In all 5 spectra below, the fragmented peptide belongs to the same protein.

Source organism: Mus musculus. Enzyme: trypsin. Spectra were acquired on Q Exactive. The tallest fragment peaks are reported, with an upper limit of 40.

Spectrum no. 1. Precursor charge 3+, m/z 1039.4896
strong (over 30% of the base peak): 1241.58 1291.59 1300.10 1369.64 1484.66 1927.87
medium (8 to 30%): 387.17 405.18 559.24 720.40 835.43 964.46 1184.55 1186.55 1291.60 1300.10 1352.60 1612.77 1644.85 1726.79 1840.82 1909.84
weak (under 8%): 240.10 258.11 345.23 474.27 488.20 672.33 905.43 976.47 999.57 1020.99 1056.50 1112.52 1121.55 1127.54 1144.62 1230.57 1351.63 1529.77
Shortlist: {"EQFLPMMQAISNNKDQGGYEDFVEGLR": "almost certain"}
Ion assignments: y3+ 345.23; y4+ 474.27; y6+ 720.40; y7+ 835.43; y8+ 964.46; y9+ 1127.54; y10+ 1184.55; y11+ 1241.58; y12+ 1369.64; y13+ 1484.66; y14+ 1612.77; y15+ 1726.79; y16+ 1840.82; y17+ 1927.87; y18++ 1020.99; y19++ 1056.50; y23++ 1300.10; b2+ 258.11; b3+ 405.18; y12-H2O+ 1351.63; y12-NH3+ 1352.60; y17-H2O+ 1909.84; y23-NH3++ 1291.59; b2-H2O+ 240.10; b3-H2O+ 387.17; int(PMMQ) 488.20

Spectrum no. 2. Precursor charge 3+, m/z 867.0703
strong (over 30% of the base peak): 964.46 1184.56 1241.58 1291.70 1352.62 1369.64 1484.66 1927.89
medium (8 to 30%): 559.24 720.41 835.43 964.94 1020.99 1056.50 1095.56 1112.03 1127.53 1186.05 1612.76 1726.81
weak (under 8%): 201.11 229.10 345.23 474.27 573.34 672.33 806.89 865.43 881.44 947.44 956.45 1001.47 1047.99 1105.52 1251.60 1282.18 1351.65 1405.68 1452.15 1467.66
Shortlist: {"PMMQAISNNKDQGGYEDFVEGLR": "almost certain"}
Ion assignments: y3+ 345.23; y4+ 474.27; y5+ 573.34; y6+ 720.41; y7+ 835.43; y8+ 964.46; y9+ 1127.53; y10+ 1184.56; y11+ 1241.58; y12+ 1369.64; y13+ 1484.66; y14+ 1612.76; y14++ 806.89; y15+ 1726.81; y17+ 1927.89; y18++ 1020.99; y19++ 1056.50; y21++ 1186.05; b2+ 229.10; b5+ 559.24; b6+ 672.33; y8-NH3+ 947.44; y12-NH3+ 1352.62; y13-NH3+ 1467.66; y19-NH3++ 1047.99; y20-NH3++ 1112.03; a2+ 201.11

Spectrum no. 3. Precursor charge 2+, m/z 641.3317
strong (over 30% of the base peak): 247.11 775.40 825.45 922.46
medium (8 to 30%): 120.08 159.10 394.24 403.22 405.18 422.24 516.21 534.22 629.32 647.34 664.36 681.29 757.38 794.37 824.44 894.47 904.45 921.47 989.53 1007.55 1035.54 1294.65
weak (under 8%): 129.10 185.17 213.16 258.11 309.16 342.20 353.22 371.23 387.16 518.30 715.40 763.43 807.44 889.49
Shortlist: {"KIEFEQFLPM": "almost certain"}
Ion assignments: y2+ 247.11; b3+ 371.23; b4+ 518.30; b5+ 647.34; b6+ 775.40; b7+ 922.46; b8+ 1035.54; b3-H2O+ 353.22; b5-H2O+ 629.32; b6-H2O+ 757.38; b7-H2O+ 904.45; a7+ 894.47; a8+ 1007.55; int(EQ) 258.11; int(FEQ-H2O) 387.16; int(FEQ) 405.18; int(EFEQ) 534.22; imm(F) 120.08

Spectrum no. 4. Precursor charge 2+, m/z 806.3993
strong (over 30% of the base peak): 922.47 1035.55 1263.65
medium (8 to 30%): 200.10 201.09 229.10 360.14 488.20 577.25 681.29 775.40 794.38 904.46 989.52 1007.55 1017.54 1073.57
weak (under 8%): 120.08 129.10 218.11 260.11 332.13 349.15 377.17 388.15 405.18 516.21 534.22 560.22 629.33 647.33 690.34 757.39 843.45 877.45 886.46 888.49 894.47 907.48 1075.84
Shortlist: {"KIEFEQFLPMMQA": "almost certain"}
Ion assignments: y2+ 218.11; y3+ 349.15; y5+ 577.25; y6+ 690.34; b6+ 775.40; b7+ 922.47; b8+ 1035.55; b10+ 1263.65; y2-H2O+ 200.10; y3-NH3+ 332.13; y5-NH3+ 560.22; b5-H2O+ 629.33; b6-H2O+ 757.39; b7-H2O+ 904.46; b8-H2O+ 1017.54; a7+ 894.47; a8+ 1007.55; int(PM) 229.10; int(MQ) 260.11; int(PMM) 360.14; int(FEQ) 405.18; int(PMMQ) 488.20; int(EFEQ) 534.22; imm(F) 120.08

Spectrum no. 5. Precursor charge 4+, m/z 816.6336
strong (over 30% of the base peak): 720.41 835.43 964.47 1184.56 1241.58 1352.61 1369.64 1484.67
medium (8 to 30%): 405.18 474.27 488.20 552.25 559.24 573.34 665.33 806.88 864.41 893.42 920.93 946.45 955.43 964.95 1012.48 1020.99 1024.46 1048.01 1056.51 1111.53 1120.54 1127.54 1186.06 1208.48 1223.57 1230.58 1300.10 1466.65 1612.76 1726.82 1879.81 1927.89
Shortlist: {"FEQFLPMMQAISNNKDQGGYEDFVEGLR": "almost certain"}
Ion assignments: y4+ 474.27; y5+ 573.34; y6+ 720.41; y7+ 835.43; y9+ 1127.54; y10+ 1184.56; y11+ 1241.58; y12+ 1369.64; y13+ 1484.67; y14+ 1612.76; y14++ 806.88; y15+ 1726.82; y16++ 920.93; y17+ 1927.89; y18++ 1020.99; y19++ 1056.51; y20++ 1120.54; y21++ 1186.06; y23++ 1300.10; b3+ 405.18; b4+ 552.25; b5+ 665.33; b7+ 893.42; b8+ 1024.46; b10+ 1223.57; y12-NH3+ 1352.61; y13-H2O+ 1466.65; y17-H2O++ 955.43; y18-NH3++ 1012.48; y20-H2O++ 1111.53; int(PMMQ) 488.20; int(PMMQA) 559.24

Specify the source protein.
Myosin light chain 1/3, skeletal muscle isoform (Myl1, P05977).

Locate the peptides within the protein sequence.
KIEFEQFLPM (101-110), KIEFEQFLPMMQA (101-113), FEQFLPMMQAISNNKDQGGYEDFVEGLR (104-131), EQFLPMMQAISNNKDQGGYEDFVEGLR (105-131), PMMQAISNNKDQGGYEDFVEGLR (109-131).

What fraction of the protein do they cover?
covered=31; length=188 residues; coverage=16%